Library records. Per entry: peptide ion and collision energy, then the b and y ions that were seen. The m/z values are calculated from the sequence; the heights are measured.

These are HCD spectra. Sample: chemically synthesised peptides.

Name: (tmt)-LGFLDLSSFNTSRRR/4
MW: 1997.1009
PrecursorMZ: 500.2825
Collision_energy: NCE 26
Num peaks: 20
175.119 5 y1
331.220 2 y2
341.853 2 y8+++
343.254 2 b1
370.864 6 y9+++
395.226 3 y6++
400.276 11 b2
408.558 7 y10+++
446.901 6 y11+++
468.760 18 y7++
484.595 4 y12+++
512.276 46 y8++
547.344 60 b3
555.792 100 y9++
612.334 27 y10++
660.428 12 b4
669.847 42 y11++
726.389 2 y12++
775.455 37 b5
888.539 2 b6

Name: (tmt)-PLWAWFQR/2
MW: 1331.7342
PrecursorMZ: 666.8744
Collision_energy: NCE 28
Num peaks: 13
175.119 100 y1
303.178 11 y2
440.307 63 b2
450.246 12 y3
626.386 51 b3
636.325 24 y4
697.423 64 b4
707.362 44 y5
883.503 62 b5
893.442 36 y6
1006.526 15 y7
1030.571 34 b6
1158.630 36 b7

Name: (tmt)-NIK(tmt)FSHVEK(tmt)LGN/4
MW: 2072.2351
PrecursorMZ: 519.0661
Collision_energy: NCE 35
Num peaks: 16
133.061 5 y1
190.082 4 y2
395.910 28 b6+++
407.781 16 b3++
428.932 10 b7+++
444.771 3 y6++
471.947 26 b8+++
481.315 20 b4++
513.301 4 y7++
524.831 100 b5++
539.656 3 y10+++
591.033 10 b9+++
593.361 76 b6++
660.424 20 y4
789.467 24 y5
888.535 10 y6

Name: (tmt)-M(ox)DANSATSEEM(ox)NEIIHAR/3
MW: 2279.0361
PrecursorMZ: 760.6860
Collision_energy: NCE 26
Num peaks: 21
175.119 21 y1
246.156 47 y2
383.215 100 y3
496.299 63 y4
500.256 16 y8++
564.777 16 y9++
609.383 37 y5
629.298 37 y10++
672.814 11 y11++
738.426 16 y6
835.382 53 b6
852.469 42 y7
894.913 11 y16++
936.429 47 b7
999.504 37 y8
1017.951 53 b16++
1023.461 11 b8
1053.469 11 b17++
1128.547 16 y9
1152.504 11 b9
1257.589 11 y10